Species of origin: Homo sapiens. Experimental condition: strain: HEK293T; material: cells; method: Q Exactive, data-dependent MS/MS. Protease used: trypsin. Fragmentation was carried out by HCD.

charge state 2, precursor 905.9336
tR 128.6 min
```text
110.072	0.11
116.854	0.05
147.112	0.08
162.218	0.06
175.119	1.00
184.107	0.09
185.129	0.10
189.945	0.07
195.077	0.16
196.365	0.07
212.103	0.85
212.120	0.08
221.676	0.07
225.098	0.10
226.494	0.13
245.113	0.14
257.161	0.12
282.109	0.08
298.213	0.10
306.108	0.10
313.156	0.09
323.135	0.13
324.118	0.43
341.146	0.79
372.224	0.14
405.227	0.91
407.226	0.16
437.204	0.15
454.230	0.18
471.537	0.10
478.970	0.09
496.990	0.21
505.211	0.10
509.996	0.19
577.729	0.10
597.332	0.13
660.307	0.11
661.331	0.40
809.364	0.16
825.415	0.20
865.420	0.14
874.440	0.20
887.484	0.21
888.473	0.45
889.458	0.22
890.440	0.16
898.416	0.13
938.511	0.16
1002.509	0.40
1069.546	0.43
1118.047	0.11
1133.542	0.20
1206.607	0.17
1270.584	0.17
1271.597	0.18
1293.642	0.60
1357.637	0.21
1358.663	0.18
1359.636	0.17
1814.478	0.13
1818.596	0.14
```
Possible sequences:
#1 NPEISHMLNNPELM(ox)R [99%]
Chemical formula: C75H123N23O25S2; Precursor error: +1.4 ppm; Explained intensity: 53%; Source protein: Ubiquilin-4 (UBQLN4, Q9NRR5); Position in protein: 232-246; Organism: Homo sapiens; Stretches of unproven order: N1-P2, S5-H6, L8-N10, P11-M14
Ion assignments: 110.07 -> imm H, 175.12 -> y1, 184.11 -> a2, 195.08 -> b2-NH3, 212.10 -> b2, 225.10 -> int(SH), 323.14 -> b3-H2O, 324.12 -> b3-NH3, 341.15 -> b3, 437.20 -> b4-NH3, 454.23 -> b4, 597.33 -> y5-CH4SO, 660.31 -> b6-H2O, 661.33 -> y5, 809.36 -> b7, 938.51 -> y8-CH4SO, 1002.51 -> y8, 1069.55 -> y9-CH4SO, 1133.54 -> y9, 1206.61 -> y10-CH4SO, 1293.64 -> y11-CH4SO, 1357.64 -> y11